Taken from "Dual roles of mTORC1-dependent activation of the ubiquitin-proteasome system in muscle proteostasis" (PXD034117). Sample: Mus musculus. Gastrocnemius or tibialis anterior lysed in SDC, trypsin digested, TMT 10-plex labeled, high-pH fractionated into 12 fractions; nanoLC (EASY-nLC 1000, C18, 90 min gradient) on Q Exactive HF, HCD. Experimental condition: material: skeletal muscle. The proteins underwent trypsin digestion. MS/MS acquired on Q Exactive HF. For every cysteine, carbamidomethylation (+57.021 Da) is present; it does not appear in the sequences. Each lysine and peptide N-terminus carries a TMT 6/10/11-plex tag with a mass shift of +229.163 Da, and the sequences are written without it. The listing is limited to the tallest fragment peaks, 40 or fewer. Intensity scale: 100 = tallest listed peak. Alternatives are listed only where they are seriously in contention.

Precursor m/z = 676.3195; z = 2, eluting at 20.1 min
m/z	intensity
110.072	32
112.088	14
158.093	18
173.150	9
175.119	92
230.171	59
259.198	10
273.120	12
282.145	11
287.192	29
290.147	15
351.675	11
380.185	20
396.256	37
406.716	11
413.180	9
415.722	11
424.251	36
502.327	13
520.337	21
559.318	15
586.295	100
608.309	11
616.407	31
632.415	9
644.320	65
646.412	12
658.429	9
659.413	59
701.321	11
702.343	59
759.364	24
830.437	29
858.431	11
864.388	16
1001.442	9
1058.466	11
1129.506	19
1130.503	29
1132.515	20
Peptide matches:
1. GHYDGVGM[Oxidation]DR - confident, 99%
Mods: oxidation on M8
Calculated monoisotopic mass: 1350.6189 Da
Share of listed intensity explained: 70%
Backbone bonds with an ion: 7 of 9
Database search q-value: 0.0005
From protein: Nebulin-related-anchoring protein (Nrap, Q80XB4)
Protein positions: 415-424
Taxon: Mus musculus
Observed mass: 1350.624 Da
Order not fixed by the main ion series: Y3-D4, G7-M8
Annotated peaks: 110.072 H immonium; 112.088 R-17 immonium; 158.093 y1-17; 175.119 y1; 230.171 intact tag; 259.198 a1; 273.120 y2-17; 287.192 b1; 290.147 y2; 380.185 b5^2; 396.256 a2; 424.251 b2; 559.318 a3; 586.295 y6-64; 644.320 prec-64^2; 701.321 y7-64; 702.343 b4; 759.364 b5; 830.437 a6; 858.431 b6; 864.388 y8-64; 1001.442 y9-64